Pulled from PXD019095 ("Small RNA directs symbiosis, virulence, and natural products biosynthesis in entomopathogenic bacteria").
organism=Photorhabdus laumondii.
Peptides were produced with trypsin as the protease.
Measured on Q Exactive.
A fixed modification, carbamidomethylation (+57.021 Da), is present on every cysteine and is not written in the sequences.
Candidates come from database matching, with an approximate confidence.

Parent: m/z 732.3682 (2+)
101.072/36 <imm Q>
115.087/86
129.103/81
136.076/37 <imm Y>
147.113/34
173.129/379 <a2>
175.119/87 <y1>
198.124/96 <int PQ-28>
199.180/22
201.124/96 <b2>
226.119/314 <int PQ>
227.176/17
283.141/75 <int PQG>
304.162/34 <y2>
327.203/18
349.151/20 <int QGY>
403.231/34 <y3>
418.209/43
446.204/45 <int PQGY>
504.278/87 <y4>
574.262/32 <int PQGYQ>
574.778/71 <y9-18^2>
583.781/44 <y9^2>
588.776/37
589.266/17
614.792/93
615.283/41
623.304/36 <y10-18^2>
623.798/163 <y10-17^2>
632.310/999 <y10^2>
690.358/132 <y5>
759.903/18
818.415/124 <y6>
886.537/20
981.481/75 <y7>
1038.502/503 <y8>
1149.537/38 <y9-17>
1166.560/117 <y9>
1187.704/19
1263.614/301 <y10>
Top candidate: TVPQGYQWTVER
Conf.: confident
Lower-ranked matches: nothing close
Molecular formula: C66H98N18O20 | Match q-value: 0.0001 | Source protein: Protein QmcA (GPY51_11310, A0A6L9JKT9) | Location: 26-37 | Neutral mass: 1462.722 Da | Residues the ladder does not order: T1-V2